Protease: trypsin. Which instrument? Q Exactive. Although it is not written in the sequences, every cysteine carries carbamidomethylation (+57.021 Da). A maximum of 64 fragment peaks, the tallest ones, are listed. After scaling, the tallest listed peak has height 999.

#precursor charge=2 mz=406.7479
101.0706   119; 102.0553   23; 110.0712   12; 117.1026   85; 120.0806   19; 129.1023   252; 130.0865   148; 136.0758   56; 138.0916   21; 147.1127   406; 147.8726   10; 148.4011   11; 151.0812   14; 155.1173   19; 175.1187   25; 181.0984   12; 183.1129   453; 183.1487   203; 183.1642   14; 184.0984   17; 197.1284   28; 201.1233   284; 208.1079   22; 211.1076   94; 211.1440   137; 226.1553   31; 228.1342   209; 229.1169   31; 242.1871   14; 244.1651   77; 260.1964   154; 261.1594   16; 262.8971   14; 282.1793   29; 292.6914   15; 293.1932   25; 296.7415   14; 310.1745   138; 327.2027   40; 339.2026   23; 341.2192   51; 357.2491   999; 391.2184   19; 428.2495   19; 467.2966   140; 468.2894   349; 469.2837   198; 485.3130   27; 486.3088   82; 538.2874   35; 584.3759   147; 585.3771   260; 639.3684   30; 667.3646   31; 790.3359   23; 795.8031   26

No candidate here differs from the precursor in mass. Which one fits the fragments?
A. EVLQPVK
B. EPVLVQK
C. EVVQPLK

The answer is C, EVVQPLK.

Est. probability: 98%
Peak identities:
y3	357.25
y1	147.11
a2	201.12
y1-H2O	129.10
int. VQ	228.13
int. PL-CO	183.15
y2	260.20
y1-NH3	130.09
y5	584.38
y4-H2O	467.30
b3-H2O	310.17
int. PL	211.14
imm. Q	101.07
b2-H2O	211.11
int. VVQ	327.20
b2	229.12
int. QPL	339.20
a1	102.06
y5++	292.69
y2-H2O	242.19